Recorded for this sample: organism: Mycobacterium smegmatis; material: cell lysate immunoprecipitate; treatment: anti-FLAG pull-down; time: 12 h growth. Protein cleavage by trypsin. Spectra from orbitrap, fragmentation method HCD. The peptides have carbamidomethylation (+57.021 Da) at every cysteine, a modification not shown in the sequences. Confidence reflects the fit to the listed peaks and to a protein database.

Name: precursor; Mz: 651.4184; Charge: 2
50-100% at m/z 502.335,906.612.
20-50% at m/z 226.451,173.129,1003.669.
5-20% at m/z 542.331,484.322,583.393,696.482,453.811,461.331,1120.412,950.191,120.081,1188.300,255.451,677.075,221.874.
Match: LANPPLLVPVLR - high
Elemental formula: C62H108N16O14 | Monoisotopic mass: 1300.8231 Da | Share of listed intensity explained: 61% | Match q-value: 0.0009
Peak annotations: 453.811 -> y_8(2+); 484.322 -> y_4; 502.335 -> y_9(2+); 583.393 -> y_5; 696.482 -> y_6; 906.612 -> y_8; 1003.669 -> y_9